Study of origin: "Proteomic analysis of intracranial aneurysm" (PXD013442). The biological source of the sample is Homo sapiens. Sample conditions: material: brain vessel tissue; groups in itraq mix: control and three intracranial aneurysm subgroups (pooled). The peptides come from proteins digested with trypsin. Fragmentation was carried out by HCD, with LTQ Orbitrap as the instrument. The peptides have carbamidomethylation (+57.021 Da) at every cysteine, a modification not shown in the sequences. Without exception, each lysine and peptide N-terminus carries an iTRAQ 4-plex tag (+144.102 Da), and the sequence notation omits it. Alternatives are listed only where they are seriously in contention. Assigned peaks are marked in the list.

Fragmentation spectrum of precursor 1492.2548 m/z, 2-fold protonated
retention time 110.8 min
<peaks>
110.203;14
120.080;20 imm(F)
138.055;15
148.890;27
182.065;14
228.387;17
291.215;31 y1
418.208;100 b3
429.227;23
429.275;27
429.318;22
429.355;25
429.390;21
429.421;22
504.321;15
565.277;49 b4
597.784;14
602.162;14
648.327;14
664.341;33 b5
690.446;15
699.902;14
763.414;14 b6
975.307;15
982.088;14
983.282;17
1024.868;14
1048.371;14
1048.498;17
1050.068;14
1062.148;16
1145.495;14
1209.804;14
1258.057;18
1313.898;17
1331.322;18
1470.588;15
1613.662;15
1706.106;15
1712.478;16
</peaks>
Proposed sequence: SADFVVEAIGDDVGTLGFSVEGPSQAK
Reliability: 60%
Measured neutral mass: 2982.495 Da